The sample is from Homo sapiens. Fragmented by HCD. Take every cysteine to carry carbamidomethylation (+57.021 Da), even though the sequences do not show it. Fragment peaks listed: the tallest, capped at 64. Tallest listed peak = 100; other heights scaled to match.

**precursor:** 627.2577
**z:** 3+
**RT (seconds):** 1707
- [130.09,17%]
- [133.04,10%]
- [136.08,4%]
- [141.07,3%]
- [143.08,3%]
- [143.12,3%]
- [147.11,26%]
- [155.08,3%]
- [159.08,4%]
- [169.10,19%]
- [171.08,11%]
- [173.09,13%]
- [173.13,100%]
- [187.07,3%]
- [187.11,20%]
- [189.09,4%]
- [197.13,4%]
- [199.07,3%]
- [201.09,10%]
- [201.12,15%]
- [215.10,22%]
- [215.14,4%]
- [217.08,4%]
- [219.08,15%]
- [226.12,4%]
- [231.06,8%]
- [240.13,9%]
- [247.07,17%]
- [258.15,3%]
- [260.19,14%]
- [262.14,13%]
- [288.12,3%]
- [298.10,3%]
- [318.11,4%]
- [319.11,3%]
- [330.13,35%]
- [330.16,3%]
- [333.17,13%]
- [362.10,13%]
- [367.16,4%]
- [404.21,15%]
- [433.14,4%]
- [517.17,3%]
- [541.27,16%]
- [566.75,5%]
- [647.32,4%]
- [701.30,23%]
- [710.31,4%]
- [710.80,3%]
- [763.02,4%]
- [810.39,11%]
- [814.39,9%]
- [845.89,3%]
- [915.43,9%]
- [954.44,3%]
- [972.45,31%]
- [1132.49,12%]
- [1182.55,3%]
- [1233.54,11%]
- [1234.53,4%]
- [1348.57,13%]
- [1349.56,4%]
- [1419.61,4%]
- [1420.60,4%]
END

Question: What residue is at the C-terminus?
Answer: That is lysine (K).

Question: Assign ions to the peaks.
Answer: 130.09 is y1-NH3 | 133.04 is immonium C(cam) | 141.07 is int. GT-H2O | 143.08 is int. AA | 147.11 is y1 | 159.08 is int. GT | 187.07 is int. AD | 187.11 is a2 | 189.09 is int. DT-CO | 197.13 is int. TI-H2O | 199.07 is int. DT-H2O | 215.10 is b2 | 215.14 is int. TI | 217.08 is int. DT | 219.08 is int. DM-CO | 231.06 is int. DD | 247.07 is int. DM | 262.14 is y2 | 288.12 is int. ADT | 298.10 is int. CH | 318.11 is int. DMA | 319.11 is int. TCG | 330.13 is b3 | 333.17 is y3 | 362.10 is int. DDM | 404.21 is y4 | 433.14 is int. DDMA | 541.27 is y5 | 566.75 is y10²⁺ | 701.30 is y6 | 710.31 is y13²⁺ | 814.39 is y7 | 915.43 is y8 | 954.44 is y9-H2O | 972.45 is y9 | 1132.49 is y10 | 1233.54 is y11 | 1348.57 is y12 | 1419.61 is y13

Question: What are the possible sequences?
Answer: VDDMADTCGTICHAADK
Estimated confidence: 99%